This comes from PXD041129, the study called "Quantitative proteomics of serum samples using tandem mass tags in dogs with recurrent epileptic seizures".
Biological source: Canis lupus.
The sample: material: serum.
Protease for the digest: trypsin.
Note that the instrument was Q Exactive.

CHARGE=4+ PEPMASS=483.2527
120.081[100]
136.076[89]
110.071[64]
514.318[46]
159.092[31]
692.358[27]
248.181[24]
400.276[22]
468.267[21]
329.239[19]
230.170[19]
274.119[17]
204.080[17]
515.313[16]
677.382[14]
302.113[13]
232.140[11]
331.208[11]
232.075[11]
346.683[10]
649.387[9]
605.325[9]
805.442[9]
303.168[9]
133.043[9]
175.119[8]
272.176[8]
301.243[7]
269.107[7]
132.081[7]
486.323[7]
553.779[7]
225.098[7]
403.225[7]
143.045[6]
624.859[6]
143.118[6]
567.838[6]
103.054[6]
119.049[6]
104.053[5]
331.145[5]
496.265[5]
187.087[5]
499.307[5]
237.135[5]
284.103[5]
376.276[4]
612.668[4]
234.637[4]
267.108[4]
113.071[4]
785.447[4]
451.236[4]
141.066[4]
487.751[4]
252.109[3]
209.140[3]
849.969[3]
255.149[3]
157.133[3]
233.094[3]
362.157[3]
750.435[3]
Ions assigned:
175.119	y1 +R
232.140	y2 +G
331.208	y3 +V
468.267	y4 +H
234.637	y4++
605.325	y5 +H
303.168	y5++
692.358	y6 +S
346.683	y6++
805.442	y7 +I
403.225	y7++
496.265	y8++ +W
553.779	y9++ +D
329.239	b1 +[+229.1629]-V
400.276	b2 +A
514.318	b3 +N
677.382	b4 +Y
451.236	y4-NH3
487.751	y8-NH3++
301.243	a1
486.323	a3
649.387	a4
209.140	internal HV-CO
225.098	internal SH
237.135	internal HV
274.119	internal DW-CO
302.113	internal DW
362.157	internal SHH
110.071	immonium H
120.081	immonium F
136.076	immonium Y
159.092	immonium W
230.170	tag ion
Top candidate: [+229.1629]-VANYFDWISHHVGR - 0.99
Modified residues: a TMT 6/10/11-plex tag on the N-terminus; Intensity explained: 76%; Cleavages seen: 13 of 13; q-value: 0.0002; Protein: Complement factor I (CFI, A0A8I3Q318); Position in protein: 578-591; Taxon: Canis lupus; Order not fixed by the main ion series: none